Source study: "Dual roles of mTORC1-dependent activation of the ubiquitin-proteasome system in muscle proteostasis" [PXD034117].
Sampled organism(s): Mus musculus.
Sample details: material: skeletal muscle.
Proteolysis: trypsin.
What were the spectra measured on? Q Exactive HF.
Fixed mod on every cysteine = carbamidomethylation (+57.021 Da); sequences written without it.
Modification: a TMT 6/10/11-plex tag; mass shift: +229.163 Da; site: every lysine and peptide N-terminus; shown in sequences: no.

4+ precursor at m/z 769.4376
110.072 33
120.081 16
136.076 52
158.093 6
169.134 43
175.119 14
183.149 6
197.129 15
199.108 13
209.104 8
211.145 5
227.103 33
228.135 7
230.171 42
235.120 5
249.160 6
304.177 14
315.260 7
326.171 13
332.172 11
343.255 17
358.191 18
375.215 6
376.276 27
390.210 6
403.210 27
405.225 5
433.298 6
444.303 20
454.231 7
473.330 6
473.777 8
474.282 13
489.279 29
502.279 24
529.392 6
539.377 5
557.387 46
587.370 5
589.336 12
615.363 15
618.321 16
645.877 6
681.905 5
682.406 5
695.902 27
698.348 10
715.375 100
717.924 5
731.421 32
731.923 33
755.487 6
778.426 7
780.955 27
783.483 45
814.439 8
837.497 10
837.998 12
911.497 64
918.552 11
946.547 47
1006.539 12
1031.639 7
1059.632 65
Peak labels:
immonium H	110.072
immonium Y	136.076
y1-NH3	158.093
int(VP-CO)	169.134
y1	175.119
int(LP-CO)	183.149
int(VP)	197.129
int(PE-CO)	199.108
int(HA)	209.104
int(LP)	211.145
int(PE)	227.103
int(VQ)	228.135
whole tag	230.171
int(PH)	235.120
a1	315.260
int(VPE)	326.171
int(PPH)	332.172
b1	343.255
y6(2+)	358.191
y3	390.210
int(PPHA)	403.210
int(PHAV)	405.225
b2	444.303
int(PEVQ)	454.231
y4	489.279
int(PPHAV)	502.279
a3	529.392
b3-H2O	539.377
b3	557.387
int(PPHAVI)	615.363
y5	618.321
b10(2+)	695.902
y6-NH3	698.348
y6	715.375
b11(2+)	731.421
b11(2+) isotope	731.923
a5	755.487
b12(2+)	780.955
b5	783.483
y7	814.439
b13(2+)	837.497
b13(2+) isotope	837.998
y8	911.497
a6	918.552
b6	946.547
a7	1031.639
b7	1059.632
Suggested sequence: LTLPEYLPPHAVIYIDVPVPEVQSR
Chance of being right: 0.99
Modified residues: only the fixed ones; Calculated monoisotopic mass: 3073.7055 Da; Precursor error: +5.1 ppm; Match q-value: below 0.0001; From protein: NADH dehydrogenase [ubiquinone] 1 alpha subcomplex subunit 10, mitochondrial (Ndufa10, Q99LC3); Residues: 193-217; Taxon: Mus musculus; Observed mass: 3073.721 Da; Stretches of unproven order: P4-E5, P8-H10, Y14-V17, Q23-S24